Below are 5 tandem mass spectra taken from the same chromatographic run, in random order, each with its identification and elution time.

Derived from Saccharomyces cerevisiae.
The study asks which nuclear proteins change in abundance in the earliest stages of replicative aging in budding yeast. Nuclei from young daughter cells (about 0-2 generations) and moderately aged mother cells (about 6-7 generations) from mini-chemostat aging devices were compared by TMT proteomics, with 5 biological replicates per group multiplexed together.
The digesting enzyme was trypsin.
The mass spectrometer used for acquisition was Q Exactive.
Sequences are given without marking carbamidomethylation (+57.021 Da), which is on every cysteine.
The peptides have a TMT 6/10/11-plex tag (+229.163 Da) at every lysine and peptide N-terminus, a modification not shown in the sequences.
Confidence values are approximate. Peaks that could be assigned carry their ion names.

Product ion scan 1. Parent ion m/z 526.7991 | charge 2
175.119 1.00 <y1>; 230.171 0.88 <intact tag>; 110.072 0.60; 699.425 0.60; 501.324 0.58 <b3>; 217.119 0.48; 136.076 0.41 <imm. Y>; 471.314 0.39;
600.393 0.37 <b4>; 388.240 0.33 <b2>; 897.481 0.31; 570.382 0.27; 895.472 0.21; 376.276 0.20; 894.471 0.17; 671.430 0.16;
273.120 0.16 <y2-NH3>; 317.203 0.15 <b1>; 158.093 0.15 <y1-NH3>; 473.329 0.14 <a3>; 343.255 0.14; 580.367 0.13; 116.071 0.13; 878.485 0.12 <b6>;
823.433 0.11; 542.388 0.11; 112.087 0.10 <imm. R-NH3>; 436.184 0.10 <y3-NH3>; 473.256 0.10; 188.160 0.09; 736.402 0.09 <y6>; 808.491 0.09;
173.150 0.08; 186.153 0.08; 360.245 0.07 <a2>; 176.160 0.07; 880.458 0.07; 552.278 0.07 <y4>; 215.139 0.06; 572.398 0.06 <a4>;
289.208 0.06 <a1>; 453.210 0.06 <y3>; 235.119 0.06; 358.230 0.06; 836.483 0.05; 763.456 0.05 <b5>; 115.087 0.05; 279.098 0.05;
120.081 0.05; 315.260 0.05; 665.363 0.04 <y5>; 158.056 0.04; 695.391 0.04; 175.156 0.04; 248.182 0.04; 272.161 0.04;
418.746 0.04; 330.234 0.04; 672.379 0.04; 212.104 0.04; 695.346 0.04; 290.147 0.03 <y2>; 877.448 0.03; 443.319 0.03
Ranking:
- SAIVYDR 99%
Retention time: 53.1 min

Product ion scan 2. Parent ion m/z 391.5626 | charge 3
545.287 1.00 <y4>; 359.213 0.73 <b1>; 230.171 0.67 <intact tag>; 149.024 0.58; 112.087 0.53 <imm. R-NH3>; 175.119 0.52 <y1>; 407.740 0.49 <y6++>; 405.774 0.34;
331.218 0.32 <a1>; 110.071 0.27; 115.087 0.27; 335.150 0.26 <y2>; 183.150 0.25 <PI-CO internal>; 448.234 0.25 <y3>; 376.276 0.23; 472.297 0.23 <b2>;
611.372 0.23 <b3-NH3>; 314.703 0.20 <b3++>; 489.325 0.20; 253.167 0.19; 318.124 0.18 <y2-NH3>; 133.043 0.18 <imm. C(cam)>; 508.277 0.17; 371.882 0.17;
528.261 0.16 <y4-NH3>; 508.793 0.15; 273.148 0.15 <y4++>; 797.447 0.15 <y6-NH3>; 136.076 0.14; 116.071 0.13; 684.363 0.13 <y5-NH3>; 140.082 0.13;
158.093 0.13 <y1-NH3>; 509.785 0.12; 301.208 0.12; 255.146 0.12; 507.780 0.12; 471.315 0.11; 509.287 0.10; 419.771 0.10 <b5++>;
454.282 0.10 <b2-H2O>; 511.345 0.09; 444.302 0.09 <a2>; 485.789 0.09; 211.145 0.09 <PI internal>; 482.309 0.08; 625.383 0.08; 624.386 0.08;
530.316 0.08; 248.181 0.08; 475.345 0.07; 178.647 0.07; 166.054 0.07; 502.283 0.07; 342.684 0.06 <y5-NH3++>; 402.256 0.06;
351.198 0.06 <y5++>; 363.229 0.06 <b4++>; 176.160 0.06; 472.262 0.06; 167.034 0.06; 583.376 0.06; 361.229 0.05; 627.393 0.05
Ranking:
- EIRPICR 99%
Retention time: 43.1 min

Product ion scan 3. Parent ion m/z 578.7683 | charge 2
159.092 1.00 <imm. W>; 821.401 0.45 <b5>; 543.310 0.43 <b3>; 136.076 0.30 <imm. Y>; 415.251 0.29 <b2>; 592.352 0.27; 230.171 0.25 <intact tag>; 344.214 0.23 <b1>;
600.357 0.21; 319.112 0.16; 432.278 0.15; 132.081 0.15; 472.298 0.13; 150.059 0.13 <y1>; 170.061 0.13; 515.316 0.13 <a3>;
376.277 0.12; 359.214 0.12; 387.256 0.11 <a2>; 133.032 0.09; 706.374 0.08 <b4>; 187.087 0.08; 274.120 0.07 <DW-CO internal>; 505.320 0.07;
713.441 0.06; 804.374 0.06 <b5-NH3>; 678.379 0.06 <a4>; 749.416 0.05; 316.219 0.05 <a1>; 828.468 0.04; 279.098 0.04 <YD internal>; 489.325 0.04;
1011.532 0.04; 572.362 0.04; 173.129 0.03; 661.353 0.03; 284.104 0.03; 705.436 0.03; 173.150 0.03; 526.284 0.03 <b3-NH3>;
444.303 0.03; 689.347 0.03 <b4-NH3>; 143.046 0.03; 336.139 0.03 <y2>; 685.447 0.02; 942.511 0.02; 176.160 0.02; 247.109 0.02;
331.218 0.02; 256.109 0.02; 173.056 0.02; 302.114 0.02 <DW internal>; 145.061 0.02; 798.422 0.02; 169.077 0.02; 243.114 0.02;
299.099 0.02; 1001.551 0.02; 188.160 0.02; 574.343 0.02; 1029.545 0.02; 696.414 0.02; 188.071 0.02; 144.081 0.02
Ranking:
- NAQYDWM 99%
Retention time: 96.6 min

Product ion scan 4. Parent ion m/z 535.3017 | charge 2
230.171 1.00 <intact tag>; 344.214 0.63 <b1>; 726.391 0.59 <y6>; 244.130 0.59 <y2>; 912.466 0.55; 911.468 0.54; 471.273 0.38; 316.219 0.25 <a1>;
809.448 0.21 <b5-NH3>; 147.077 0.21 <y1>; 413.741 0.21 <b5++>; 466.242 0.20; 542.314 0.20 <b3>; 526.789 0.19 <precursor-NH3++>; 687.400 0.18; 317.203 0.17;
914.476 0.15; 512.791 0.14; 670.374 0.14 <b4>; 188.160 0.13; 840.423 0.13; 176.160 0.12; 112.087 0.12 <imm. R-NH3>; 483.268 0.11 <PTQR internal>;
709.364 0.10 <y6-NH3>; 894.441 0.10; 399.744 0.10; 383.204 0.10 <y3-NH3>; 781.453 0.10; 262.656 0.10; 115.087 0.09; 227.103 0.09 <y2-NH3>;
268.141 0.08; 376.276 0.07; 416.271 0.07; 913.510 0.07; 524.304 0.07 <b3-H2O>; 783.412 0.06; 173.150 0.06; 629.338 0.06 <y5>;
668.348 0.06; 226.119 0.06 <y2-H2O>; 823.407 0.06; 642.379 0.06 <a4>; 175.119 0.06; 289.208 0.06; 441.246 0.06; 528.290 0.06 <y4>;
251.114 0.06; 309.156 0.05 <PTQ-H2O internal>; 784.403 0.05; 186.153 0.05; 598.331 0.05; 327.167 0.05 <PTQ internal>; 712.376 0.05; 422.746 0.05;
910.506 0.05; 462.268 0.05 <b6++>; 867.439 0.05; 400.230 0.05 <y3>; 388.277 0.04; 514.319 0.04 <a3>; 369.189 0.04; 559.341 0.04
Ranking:
- NPTQRPQ 99%
Retention time: 27.0 min

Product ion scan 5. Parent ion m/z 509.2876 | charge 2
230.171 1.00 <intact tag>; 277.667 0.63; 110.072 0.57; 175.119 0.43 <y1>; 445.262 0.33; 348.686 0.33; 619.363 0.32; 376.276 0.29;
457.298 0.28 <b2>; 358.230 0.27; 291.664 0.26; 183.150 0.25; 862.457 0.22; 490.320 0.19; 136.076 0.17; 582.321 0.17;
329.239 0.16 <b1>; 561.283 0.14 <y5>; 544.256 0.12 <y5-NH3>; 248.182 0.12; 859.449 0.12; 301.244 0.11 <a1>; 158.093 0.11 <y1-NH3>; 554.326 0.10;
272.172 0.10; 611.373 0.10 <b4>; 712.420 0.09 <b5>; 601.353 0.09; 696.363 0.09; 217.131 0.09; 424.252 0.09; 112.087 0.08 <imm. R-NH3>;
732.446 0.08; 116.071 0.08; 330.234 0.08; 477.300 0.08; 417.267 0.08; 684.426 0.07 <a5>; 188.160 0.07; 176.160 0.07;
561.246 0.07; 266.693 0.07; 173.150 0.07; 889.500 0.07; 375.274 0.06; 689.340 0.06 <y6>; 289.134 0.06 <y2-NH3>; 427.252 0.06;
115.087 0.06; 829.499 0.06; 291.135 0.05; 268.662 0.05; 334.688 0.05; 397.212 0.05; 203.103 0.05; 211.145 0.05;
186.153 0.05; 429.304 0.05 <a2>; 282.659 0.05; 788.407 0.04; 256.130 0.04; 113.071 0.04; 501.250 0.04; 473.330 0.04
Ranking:
- VQPGTMR 98%
Retention time: 42.0 min